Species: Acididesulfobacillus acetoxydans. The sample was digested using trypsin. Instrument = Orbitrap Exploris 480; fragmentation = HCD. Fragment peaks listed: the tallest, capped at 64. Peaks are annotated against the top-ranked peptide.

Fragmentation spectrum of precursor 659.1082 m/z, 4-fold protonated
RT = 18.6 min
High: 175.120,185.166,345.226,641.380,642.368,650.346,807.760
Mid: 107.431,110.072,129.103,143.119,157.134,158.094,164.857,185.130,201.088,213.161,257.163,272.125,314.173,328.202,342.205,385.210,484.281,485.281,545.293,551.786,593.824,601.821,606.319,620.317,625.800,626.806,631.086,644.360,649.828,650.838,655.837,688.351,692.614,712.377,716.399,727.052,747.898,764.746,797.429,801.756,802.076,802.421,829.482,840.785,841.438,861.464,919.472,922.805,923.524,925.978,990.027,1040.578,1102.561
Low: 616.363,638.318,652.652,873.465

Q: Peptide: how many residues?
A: It has 26 residues.

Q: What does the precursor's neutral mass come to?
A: The expression (m/z − 1.00728) × 4 evaluates to 2632.404 Da.

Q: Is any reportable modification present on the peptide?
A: None to report.

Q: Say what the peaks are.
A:
110.072 → Imm-H
157.134 → internal IA-CO
158.094 → y1-NH3
175.120 → y1
185.130 → internal IA
185.166 → a2
201.088 → internal AE
213.161 → b2
257.163 → y2-NH3
314.173 → internal EIA
342.205 → b3
551.786 → y11²⁺
620.317 → y12²⁺
655.837 → y13²⁺
688.351 → y6
712.377 → y14²⁺
727.052 → y22³⁺
747.898 → y15²⁺
764.746 → y23³⁺
797.429 → y16²⁺
807.760 → y24³⁺
840.785 → y25³⁺
861.464 → y18²⁺
873.465 → y8
925.978 → y19²⁺
990.027 → y20²⁺
1040.578 → b10
1102.561 → y11

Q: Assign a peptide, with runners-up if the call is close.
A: LVEIAEKEGAVAIAHGATGKGNDQVR (prob. 0.99)

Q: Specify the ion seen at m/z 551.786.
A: Peak at m/z 551.786, assigned y11²⁺: the last 11 residues (GATGKGNDQVR), charge 2+.